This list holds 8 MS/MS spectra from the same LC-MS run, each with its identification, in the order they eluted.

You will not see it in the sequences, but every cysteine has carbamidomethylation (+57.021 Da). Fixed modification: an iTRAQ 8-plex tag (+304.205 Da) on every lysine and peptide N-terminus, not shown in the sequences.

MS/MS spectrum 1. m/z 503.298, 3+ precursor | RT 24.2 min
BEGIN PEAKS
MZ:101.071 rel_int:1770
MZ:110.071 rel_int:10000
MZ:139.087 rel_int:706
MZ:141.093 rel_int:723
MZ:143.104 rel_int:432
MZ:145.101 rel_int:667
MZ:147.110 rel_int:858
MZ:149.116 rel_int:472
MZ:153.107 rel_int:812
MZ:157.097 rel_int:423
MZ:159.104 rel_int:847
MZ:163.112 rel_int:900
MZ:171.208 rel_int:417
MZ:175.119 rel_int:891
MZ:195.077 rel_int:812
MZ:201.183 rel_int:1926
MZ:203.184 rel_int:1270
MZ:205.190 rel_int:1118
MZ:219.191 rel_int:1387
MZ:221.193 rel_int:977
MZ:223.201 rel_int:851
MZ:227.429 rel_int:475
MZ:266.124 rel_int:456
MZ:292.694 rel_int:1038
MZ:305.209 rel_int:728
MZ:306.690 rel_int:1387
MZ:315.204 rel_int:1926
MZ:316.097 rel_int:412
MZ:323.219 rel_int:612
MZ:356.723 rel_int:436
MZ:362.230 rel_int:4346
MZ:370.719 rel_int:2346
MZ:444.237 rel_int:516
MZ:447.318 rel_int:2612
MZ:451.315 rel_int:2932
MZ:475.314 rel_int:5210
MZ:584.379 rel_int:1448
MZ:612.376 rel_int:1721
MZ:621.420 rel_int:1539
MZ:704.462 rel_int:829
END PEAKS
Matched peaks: 451.315 = y1 | 621.420 = y3 | 362.230 = b1 | 475.314 = b2 | 612.376 = b3 | 306.690 = b3++ | 370.719 = b4++ | 444.237 = b5++ | 447.318 = a2 | 584.379 = a3 | 266.124 = internal HQ | 101.071 = Q immonium | 110.071 = H immonium | 305.209 = tag ion
Leading candidate: GLHQM(+15.99)GIK
Match confidence: secure
Other contenders: none found
Modified residues: oxidation on M5; Chemical formula: C52[13C]14H114N18[15N]2O17S; Cleavages seen: 6 of 7

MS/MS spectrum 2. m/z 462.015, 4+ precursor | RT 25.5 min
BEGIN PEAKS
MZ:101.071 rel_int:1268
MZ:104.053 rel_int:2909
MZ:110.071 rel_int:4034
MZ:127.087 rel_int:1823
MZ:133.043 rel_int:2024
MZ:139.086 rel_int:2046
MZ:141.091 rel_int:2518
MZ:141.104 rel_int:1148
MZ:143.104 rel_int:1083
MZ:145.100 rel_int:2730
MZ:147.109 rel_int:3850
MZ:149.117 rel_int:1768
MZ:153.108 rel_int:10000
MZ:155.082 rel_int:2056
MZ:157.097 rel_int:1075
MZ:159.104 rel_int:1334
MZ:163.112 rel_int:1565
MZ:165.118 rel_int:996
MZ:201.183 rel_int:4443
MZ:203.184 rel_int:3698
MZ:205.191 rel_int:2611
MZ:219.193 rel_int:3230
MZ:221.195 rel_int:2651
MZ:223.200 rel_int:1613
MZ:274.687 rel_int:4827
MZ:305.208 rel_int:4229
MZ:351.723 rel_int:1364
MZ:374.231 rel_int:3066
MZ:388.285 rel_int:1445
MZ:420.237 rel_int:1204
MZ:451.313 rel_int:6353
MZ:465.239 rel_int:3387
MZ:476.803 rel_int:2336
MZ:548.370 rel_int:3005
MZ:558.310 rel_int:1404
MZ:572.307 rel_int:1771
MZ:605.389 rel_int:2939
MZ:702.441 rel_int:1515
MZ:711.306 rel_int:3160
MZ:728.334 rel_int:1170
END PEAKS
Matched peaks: 451.313 = y1 | 548.370 = y2 | 274.687 = y2++ | 605.389 = y3 | 702.441 = y4 | 351.723 = y4++ | 465.239 = b1 | 711.306 = b3 | 572.307 = b4++ | 104.053 = M immonium | 133.043 = C(cam) immonium | 305.208 = tag ion
Leading candidate: CMDKPGPK
Match confidence: secure
Other contenders: none found
Modified residues: only the fixed ones; Chemical formula: C59[13C]21H137N20[15N]3O21S2; Cleavages seen: 6 of 7

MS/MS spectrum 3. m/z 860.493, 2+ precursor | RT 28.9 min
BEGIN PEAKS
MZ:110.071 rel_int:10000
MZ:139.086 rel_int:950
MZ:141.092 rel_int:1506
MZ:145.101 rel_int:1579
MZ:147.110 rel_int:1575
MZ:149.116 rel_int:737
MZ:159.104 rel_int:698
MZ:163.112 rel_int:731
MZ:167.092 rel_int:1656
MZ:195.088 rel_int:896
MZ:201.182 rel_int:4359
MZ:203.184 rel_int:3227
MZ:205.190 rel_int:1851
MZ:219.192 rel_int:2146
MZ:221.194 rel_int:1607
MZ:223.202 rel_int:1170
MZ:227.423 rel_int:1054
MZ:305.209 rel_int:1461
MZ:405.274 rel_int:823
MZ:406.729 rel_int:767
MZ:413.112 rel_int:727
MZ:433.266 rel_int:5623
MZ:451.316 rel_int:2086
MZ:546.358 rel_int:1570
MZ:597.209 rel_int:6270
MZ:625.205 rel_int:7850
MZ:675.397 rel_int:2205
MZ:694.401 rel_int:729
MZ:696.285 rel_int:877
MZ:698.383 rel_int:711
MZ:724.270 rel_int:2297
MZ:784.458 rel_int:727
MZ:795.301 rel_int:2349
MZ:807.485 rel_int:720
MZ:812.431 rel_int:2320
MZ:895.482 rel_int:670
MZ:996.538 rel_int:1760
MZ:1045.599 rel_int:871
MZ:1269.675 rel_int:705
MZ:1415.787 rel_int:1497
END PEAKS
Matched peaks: 451.316 = y1 | 694.401 = y3 | 807.485 = y4 | 1045.599 = y6 | 433.266 = b1 | 546.358 = b2 | 675.397 = b3 | 406.729 = b4++ | 1269.675 = b8 | 895.482 = b5-H2O | 405.274 = a1 | 110.071 = H immonium | 305.209 = tag ion
Leading candidate: QIEHTLNEK
Match confidence: secure
Other contenders: none found
Modified residues: only the fixed ones; Chemical formula: C61[13C]14H126N20[15N]2O23; Cleavages seen: 7 of 8

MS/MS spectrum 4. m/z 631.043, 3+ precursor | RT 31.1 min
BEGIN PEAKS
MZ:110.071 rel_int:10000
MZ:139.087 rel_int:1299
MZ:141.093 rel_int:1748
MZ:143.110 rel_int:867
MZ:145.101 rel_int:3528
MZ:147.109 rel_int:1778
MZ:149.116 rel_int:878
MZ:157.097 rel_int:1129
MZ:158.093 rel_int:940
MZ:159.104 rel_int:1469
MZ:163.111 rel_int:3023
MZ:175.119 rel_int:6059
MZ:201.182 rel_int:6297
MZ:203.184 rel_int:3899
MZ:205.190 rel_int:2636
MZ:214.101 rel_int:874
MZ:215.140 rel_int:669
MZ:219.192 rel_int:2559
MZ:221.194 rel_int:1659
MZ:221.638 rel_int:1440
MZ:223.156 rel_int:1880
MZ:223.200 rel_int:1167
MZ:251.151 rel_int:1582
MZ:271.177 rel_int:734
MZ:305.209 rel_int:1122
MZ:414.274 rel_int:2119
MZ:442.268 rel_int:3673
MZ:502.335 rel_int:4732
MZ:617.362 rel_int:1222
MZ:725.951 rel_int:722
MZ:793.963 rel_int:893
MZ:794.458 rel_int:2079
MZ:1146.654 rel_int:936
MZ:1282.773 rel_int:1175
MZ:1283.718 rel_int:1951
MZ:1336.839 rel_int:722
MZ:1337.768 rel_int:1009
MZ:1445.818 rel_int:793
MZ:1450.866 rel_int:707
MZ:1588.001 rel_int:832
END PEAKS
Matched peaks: 175.119 = y1 | 502.335 = y4 | 617.362 = y5 | 442.268 = b1 | 221.638 = b1++ | 158.093 = y1-NH3 | 271.177 = y2-NH3 | 414.274 = a1 | 110.071 = H immonium
Leading candidate: HLETGKDTLLR
Match confidence: probable
Other contenders: none found
Modified residues: only the fixed ones; Chemical formula: C69[13C]14H143N23[15N]2O24; Cleavages seen: 4 of 10

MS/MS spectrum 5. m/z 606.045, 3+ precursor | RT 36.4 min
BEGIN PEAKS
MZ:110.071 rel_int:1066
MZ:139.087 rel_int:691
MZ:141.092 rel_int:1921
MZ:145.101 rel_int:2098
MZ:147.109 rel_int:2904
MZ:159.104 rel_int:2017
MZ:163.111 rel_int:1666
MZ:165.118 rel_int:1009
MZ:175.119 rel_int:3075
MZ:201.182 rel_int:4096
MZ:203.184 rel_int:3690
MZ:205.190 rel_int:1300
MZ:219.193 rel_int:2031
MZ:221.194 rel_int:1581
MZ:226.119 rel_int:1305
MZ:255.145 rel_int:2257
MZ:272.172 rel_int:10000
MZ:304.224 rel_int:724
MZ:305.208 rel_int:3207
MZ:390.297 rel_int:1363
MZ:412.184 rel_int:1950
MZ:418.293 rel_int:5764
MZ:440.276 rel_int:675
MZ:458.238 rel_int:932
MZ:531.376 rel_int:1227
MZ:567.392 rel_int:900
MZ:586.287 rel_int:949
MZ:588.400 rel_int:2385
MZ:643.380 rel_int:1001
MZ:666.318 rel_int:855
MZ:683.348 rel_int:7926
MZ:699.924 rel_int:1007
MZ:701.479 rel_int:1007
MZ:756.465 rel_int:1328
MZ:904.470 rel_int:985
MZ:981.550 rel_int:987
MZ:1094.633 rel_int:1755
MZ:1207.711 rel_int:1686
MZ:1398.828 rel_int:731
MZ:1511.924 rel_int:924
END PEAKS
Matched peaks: 175.119 = y1 | 272.172 = y2 | 458.238 = y4 | 586.287 = y5 | 683.348 = y6 | 643.380 = y9++ | 1398.828 = y10 | 699.924 = y10++ | 418.293 = b1 | 531.376 = b2 | 588.400 = b3 | 701.479 = b4 | 567.392 = b5++ | 255.145 = y2-NH3 | 666.318 = y6-NH3 | 390.297 = a1 | 226.119 = internal PQ | 412.184 = internal PQGE
Leading candidate: IIGLKPQGEPR
Match confidence: secure
Other contenders: none found
Modified residues: only the fixed ones; Chemical formula: C68[13C]14H142N22[15N]2O21; Cleavages seen: 9 of 10

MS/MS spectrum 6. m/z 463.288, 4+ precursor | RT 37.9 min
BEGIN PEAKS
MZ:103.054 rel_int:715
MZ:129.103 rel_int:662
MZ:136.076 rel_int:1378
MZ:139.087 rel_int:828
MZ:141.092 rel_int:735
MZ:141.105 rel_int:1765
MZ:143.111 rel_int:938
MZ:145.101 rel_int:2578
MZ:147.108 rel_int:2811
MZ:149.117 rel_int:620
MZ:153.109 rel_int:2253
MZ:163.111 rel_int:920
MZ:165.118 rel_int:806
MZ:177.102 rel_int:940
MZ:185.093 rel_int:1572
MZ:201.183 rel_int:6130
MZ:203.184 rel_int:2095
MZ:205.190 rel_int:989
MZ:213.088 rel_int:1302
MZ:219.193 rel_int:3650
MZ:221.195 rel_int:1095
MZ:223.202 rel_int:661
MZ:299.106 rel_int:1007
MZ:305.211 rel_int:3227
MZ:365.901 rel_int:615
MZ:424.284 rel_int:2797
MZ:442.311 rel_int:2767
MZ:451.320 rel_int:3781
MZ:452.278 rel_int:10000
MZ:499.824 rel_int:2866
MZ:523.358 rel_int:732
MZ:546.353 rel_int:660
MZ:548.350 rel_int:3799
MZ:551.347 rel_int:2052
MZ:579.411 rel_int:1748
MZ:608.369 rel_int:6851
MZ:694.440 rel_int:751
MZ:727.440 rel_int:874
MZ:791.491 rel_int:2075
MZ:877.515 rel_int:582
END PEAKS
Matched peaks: 451.320 = y1 | 442.311 = y2++ | 499.824 = y3++ | 548.350 = y4++ | 365.901 = y4+++ | 452.278 = b1 | 551.347 = b2 | 608.369 = b3 | 424.284 = a1 | 523.358 = a2 | 185.093 = internal PD-CO | 213.088 = internal PD | 305.211 = tag ion
Leading candidate: FVGFPDKK
Match confidence: secure
Other contenders: none found
Modified residues: only the fixed ones; Chemical formula: C67[13C]21H140N19[15N]3O20; Cleavages seen: 7 of 7

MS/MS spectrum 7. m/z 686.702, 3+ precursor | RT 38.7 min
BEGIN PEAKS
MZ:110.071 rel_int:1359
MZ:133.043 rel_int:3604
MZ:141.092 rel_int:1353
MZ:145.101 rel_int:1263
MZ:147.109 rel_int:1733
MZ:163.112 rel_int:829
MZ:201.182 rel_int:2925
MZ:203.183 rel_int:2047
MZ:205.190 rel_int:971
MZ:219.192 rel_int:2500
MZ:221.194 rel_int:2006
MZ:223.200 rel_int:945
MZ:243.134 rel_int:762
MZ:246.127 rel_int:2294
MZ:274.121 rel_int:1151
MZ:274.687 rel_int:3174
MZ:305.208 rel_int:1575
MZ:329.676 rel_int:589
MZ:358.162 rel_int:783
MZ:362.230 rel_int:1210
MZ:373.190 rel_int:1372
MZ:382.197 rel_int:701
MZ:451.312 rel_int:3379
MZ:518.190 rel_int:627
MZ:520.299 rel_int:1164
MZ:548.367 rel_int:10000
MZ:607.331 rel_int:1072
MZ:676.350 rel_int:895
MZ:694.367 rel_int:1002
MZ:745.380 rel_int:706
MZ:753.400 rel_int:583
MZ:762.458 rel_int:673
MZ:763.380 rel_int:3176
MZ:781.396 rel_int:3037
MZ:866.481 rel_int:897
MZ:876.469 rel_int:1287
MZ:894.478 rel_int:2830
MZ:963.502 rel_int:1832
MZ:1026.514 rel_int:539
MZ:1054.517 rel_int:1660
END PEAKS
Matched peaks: 451.312 = y1 | 548.367 = y2 | 274.687 = y2++ | 762.458 = y4 | 362.230 = b1 | 520.299 = b3 | 607.331 = b4 | 694.367 = b5 | 781.396 = b6 | 894.478 = b7 | 1054.517 = b8 | 676.350 = b5-H2O | 763.380 = b6-H2O | 876.469 = b7-H2O | 753.400 = a6 | 866.481 = a7 | 1026.514 = a8 | 243.134 = internal LE | 246.127 = internal LC-CO | 274.121 = internal LC | 518.190 = internal CLED | 133.043 = C(cam) immonium | 305.208 = tag ion
Leading candidate: GTGSSSLCLEDVPK
Match confidence: secure
Other contenders: none found
Modified residues: only the fixed ones; Chemical formula: C73[13C]14H148N22[15N]2O30S; Cleavages seen: 10 of 13

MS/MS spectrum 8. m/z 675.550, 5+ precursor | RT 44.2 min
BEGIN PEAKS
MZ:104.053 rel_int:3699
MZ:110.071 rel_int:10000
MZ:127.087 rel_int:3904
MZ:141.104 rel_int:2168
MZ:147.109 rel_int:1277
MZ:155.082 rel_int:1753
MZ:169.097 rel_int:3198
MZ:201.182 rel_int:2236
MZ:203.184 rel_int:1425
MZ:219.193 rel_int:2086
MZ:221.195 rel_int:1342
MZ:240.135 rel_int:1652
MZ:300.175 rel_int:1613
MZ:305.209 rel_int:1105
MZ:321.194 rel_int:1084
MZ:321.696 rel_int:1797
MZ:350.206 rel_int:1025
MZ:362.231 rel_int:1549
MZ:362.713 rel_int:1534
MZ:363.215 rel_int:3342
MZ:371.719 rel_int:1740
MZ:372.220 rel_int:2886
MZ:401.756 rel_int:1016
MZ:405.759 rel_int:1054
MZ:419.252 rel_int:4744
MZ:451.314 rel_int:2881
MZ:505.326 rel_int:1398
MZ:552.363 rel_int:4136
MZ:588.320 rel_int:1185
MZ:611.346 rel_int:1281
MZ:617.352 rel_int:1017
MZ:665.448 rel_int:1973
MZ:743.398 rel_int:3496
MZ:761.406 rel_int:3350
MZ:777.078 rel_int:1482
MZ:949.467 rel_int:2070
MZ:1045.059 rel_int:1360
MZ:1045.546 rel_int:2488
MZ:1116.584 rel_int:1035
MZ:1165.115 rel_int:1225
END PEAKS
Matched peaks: 451.314 = y1 | 552.363 = y2 | 665.448 = y3 | 401.756 = y4++ | 362.231 = b1 | 419.252 = b2 | 617.352 = b4 | 761.406 = b6 | 949.467 = b8 | 743.398 = b6-H2O | 127.087 = internal GP-CO | 155.082 = internal GP | 169.097 = internal PA | 240.135 = internal PAA | 104.053 = M immonium | 110.071 = H immonium | 305.209 = tag ion
Leading candidate: GGPTGSMGPPAAPSSFRPEDELEHLTK
Match confidence: probable
Other contenders: none found
Modified residues: only the fixed ones; Chemical formula: C133[13C]14H233N39[15N]2O47S; Cleavages seen: 9 of 26

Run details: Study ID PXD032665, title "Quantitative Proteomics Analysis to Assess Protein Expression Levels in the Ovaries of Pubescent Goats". The material is from Capra hircus. The study compares ovarian protein abundance between prepubertal and pubertal goats of an indigenous breed to find proteins linked to puberty onset. Left ovaries from three prepubertal and three pubertal goats were labelled with iTRAQ, pooled and analysed together by LC-MS/MS. Conditions of this sample: strain: Anhui white goat; material: ovary; itraq mix: prepubertal and pubertal ovaries. The protease used was trypsin. MS/MS acquired on Q Exactive HF.